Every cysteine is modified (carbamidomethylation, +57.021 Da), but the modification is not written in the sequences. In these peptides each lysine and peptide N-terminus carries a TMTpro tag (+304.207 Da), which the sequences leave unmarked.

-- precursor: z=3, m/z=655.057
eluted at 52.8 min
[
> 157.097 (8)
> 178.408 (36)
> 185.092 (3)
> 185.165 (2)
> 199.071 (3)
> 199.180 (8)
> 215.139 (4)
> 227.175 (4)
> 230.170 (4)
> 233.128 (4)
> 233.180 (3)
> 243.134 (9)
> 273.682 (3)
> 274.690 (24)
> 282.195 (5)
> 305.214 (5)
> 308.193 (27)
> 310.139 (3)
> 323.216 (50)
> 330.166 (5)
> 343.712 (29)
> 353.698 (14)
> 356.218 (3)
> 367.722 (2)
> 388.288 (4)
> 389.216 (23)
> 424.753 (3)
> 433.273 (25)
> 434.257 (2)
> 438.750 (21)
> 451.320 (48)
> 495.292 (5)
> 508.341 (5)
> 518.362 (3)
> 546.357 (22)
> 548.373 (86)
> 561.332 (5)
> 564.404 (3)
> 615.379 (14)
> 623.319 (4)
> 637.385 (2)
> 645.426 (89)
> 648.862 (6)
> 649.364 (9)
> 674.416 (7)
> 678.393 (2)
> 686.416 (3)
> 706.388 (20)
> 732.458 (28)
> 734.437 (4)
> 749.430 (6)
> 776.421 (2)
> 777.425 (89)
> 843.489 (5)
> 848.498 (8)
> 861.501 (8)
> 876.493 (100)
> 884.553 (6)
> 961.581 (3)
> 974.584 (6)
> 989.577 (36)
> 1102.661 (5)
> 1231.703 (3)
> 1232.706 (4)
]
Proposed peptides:
1. QICAVILESPPK (99%)
Mods: only the fixed ones
Intensity explained: 73%
Backbone bonds with an ion: 11 of 11
Protein: Poly(rC)-binding protein 4 (PCBP4, P57723)
Location: 165-176
Taxon: Homo sapiens
Observed mass: 1962.149 Da
Stretches of unproven order: none
Peaks accounted for:
- 157.097: internal SP-CO
- 185.092: internal SP
- 199.180: internal IL-CO
- 215.139: internal LE-CO
- 227.175: internal IL
- 243.134: internal LE
- 274.690: y2++
- 305.214: whole tag
- 323.216: y3++
- 330.166: internal LES
- 356.218: internal ILE
- 433.273: b1
- 451.320: y1
- 518.362: a2
- 546.357: b2
- 548.373: y2
- 645.426: y3
- 678.393: a3
- 706.388: b3
- 732.458: y4
- 749.430: a4
- 777.425: b4
- 843.489: y5-H2O
- 848.498: a5
- 861.501: y5
- 876.493: b5
- 961.581: a6
- 974.584: y6
- 989.577: b6
- 1102.661: b7
- 1231.703: b8
- 1232.706: b8 isotope

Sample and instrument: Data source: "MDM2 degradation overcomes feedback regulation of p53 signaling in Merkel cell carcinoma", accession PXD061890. Sample: Homo sapiens. The peptides result from digestion with trypsin. The fragmentation method was HCD, and the measurements were made on Orbitrap Fusion Lumos.